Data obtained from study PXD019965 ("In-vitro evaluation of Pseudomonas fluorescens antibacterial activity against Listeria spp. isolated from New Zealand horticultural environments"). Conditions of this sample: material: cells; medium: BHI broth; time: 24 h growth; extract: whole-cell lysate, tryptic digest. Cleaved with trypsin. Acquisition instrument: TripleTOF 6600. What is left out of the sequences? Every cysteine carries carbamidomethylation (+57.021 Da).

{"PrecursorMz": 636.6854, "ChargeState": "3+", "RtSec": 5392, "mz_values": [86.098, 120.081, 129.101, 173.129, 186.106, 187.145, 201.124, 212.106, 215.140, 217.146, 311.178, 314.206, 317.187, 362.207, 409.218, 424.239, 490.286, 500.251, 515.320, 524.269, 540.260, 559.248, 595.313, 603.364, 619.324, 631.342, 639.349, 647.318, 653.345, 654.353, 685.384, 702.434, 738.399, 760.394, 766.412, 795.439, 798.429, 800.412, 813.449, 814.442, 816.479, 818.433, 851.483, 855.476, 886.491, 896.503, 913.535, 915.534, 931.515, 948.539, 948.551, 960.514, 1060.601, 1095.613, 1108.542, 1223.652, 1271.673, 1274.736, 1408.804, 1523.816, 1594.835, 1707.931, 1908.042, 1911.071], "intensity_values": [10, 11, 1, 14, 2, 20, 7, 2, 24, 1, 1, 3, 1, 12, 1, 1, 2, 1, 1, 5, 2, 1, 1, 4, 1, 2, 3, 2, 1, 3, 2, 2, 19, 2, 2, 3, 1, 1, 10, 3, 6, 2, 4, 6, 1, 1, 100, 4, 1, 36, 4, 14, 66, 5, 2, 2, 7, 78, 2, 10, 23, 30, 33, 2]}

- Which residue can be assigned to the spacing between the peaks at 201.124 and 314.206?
  The residue mass of leucine or isoleucine (L/I) is 113.084, which matches the gap of 113.082.

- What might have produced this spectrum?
  SLLADGKQFPLTLTFEK [confident, 99%]

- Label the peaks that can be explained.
  * 86.098 = imm L/I
* 120.081 = imm F
* 129.101 = y1-H2O
* 173.129 = a2
* 201.124 = b2
* 314.206 = b3
* 362.207 = int LTF
* 524.269 = y4
* 685.384 = b7
* 738.399 = y6
* 795.439 = b8-H2O
* 813.449 = b8
* 851.483 = y7
* 931.515 = y8-NH3
* 948.539 = y8
* 960.514 = b9
* 1095.613 = y9
* 1223.652 = y10
* 1408.804 = y12
* 1523.816 = y13
* 1594.835 = y14
* 1707.931 = y15
* 1908.042 = parent

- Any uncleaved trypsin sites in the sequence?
  The peptide has 1, after K7.

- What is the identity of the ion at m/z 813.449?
  Ion: b8. m/z: 813.449. Corresponds to the first 8 residues (SLLADGKQ), charge 1+.

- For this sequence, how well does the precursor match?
  The error is -3.2 ppm relative to the theoretical m/z of 636.6874.